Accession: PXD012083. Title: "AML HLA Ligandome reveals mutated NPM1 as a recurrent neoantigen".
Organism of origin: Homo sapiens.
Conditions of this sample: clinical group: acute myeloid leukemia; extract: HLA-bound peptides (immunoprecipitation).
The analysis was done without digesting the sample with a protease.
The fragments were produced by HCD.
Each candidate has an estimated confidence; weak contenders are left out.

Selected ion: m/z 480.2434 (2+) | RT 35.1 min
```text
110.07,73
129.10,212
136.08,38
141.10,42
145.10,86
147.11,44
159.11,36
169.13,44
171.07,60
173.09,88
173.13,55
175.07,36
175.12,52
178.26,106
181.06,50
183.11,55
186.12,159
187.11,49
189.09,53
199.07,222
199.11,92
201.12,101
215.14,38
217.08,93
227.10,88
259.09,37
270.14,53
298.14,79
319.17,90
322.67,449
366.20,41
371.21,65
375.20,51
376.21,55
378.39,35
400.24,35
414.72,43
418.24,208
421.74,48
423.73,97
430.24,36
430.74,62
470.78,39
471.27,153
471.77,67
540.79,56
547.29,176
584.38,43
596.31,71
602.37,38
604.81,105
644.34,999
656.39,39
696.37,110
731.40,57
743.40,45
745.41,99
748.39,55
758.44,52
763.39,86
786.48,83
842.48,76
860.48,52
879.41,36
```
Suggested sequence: ESVPEVGSR
Estimated confidence: 99%
PTMs: none
Formula: C39H66N12O16
Theoretical neutral mass: 958.4720 Da
Precursor mass error: +0.3 ppm
Bond coverage: 6 of 8
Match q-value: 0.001
Protein match: Allergin-1 (MILR1, Q7Z6M3)
Species: Homo sapiens
Peak identities: 175.12 y_1, 319.17 y_3, 418.24 y_4, 547.29 y_5, 644.34 y_6, 322.67 y_6 2+, 743.40 y_7, 217.08 b_2, 199.07 b_2-H2O, 298.14 b_3-H2O, 189.09 a_2, 159.11 SV-CO internal, 187.11 SV internal, 199.11 PE-CO internal, 227.10 PE internal